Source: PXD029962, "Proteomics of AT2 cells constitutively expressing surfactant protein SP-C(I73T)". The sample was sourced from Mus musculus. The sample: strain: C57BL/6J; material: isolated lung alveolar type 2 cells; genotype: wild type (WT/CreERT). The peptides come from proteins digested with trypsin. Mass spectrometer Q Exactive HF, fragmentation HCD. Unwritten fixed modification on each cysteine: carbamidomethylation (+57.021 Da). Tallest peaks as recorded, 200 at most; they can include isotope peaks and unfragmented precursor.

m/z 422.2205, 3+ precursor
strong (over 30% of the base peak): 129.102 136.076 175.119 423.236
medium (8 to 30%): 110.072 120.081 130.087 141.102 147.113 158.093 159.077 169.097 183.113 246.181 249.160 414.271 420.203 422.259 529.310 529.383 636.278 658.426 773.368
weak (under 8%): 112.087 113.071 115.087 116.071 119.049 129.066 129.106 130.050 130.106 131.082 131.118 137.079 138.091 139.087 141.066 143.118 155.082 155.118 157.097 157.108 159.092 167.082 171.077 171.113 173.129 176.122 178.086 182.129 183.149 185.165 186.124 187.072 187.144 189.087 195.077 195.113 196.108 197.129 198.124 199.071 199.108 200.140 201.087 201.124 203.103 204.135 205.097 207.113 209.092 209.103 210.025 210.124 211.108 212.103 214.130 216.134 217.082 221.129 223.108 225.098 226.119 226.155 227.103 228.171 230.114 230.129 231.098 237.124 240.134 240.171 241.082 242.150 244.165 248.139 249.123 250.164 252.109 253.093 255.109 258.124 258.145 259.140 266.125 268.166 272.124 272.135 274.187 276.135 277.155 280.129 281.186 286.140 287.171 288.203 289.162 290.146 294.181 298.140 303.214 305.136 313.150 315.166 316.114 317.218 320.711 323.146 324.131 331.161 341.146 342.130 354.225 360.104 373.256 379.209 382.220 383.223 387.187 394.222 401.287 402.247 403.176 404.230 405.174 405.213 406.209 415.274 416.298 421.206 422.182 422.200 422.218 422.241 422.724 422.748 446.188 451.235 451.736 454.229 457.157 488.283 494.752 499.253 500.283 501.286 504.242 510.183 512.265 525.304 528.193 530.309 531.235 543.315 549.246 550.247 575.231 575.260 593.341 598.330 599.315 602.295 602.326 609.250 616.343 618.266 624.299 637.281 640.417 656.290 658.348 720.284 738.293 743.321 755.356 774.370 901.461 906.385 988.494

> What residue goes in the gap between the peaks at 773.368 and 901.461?
Difference 128.093, in line with lysine (K) (residue mass 128.095).

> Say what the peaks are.
129.102 [y1-H2O]; 130.087 [y1-NH3]; 136.076 [imm(Y)]; 137.079 [imm(Y) iso1]; 147.113 [y1]; 228.171 [y2-H2O]; 246.181 [y2]; 249.160 [a2]; 250.164 [a2 iso1]; 268.166 [PAV internal]; 277.155 [b2]; 280.129 [EPA-H2O internal]; 298.140 [EPA internal]; 313.150 [SKD-H2O internal]; 317.218 [y3]; 331.161 [SKD internal]; 342.130 [DEP internal]; 360.104 [DDE internal]; 387.187 [y7²⁺]; 414.271 [y4]; 415.274 [y4 iso1]; 422.218 [precursor³⁺]; 446.188 [SKDD internal]; 451.235 [y8²⁺]; 451.736 [y8²⁺ iso1]; 457.157 [DDEP internal]; 494.752 [y9²⁺]; 525.304 [y5-H2O]; 543.315 [y5]; 755.356 [y7-H2O]; 773.368 [y7]; 774.370 [y7 iso1]; 901.461 [y8]; 988.494 [y9]

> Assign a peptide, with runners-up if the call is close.
LYSKDDEPAVK, 99%

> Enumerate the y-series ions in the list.
y1, y2, y3, y4, y5, y7, y8 and y9.